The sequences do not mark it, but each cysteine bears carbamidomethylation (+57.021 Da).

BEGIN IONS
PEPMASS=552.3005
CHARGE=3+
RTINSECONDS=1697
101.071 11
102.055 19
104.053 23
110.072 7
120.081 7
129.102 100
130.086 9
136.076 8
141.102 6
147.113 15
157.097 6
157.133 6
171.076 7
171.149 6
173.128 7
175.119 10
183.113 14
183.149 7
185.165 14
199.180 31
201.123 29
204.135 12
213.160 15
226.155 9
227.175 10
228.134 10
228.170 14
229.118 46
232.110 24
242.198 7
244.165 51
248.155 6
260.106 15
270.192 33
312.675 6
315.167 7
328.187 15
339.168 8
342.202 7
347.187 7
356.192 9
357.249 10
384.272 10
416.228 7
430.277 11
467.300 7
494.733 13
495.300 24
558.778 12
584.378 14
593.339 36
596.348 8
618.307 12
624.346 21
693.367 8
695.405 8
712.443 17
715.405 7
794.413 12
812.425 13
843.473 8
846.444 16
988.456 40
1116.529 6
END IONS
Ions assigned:
y1 +K: 147.113
y2 +P: 244.165
y3 +L: 357.249
y5 +VQ: 584.378
y7 +MQ: 843.473
b2 +RL: 270.192
b4 +PQ: 495.300
b4++: 248.155
b5 +E: 624.346
b5++: 312.675
b6++ +S: 356.192
b7 +T: 812.425
y1-H2O: 129.102
y1-NH3: 130.086
y2-H2O: 226.155
y4-H2O: 467.300
y6-NH3: 695.405
b3-H2O++: 175.119
b6-H2O++: 347.187
b7-H2O: 794.413
a2: 242.198
a5: 596.348
immonium Q: 101.071
immonium E: 102.055
immonium M: 104.053
Possible sequences: {"RLPQESTMQVQLPK": "99%"}
Modifications: none
Formula: C71H123N21O22S
Calculated mass: 1653.8872 Da
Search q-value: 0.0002
Source protein: Alpha-2-antiplasmin isoform X1 (LOC106567902, A0A1S3LQW1)

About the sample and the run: Species: Salmo salar. Conditions of this sample: material: blood serum. Digestion protease: trypsin. These are HCD spectra acquired on Q Exactive.